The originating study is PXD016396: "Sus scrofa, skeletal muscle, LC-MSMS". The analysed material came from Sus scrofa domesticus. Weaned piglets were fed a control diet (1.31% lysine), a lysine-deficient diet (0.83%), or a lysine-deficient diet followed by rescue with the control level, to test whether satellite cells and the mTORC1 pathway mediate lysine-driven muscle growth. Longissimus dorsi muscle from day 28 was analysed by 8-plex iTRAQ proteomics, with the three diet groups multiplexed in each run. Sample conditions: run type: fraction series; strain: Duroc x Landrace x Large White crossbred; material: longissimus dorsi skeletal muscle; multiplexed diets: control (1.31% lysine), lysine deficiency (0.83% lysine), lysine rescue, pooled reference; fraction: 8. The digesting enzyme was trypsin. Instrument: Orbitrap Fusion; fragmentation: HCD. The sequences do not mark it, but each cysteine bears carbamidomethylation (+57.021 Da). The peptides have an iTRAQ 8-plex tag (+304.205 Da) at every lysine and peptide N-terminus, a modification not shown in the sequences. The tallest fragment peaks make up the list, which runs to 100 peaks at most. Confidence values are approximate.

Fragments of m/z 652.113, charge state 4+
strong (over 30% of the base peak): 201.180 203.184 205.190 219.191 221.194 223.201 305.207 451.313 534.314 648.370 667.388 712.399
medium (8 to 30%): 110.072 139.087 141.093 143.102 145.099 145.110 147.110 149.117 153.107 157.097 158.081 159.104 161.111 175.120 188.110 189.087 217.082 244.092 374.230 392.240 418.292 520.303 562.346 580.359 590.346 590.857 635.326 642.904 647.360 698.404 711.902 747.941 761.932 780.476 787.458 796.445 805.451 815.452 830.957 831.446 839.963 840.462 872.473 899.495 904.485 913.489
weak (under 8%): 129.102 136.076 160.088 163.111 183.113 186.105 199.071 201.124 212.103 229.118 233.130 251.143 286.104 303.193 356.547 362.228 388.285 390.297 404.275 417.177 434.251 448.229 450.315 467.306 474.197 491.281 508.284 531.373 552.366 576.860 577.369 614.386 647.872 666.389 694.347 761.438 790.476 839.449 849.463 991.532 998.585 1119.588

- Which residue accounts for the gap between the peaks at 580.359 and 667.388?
  For a gap of 87.029, the match is serine (S), with residue mass 87.032.

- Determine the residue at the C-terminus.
  K (lysine).

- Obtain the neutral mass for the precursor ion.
  It comes to 2604.423 Da, via (m/z − 1.00728) × 4.

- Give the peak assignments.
  451.31 y(1) +K | 580.36 y(2) +E | 667.39 y(3) +S | 780.48 y(4) +I | 392.24 b(1) +S | 520.30 b(2) +Q | 635.33 b(3) +D | 534.31 b(4)²⁺ +K | 590.86 b(5)²⁺ +L | 648.37 b(6)²⁺ +D | 712.40 b(7)²⁺ +Q | 761.93 b(8)²⁺ +V | 805.45 b(9)²⁺ +S | 913.49 b(11)²⁺ +SE | 562.35 y(2)-H2O | 796.45 b(9)-H2O²⁺ | 839.96 b(10)-H2O²⁺ | 840.46 b(10)-NH3²⁺ | 904.49 b(11)-H2O²⁺

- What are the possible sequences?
  SQDKLDQVSSEISEK, probability 0.99

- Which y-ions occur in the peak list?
  y1, y2, y3 and y4.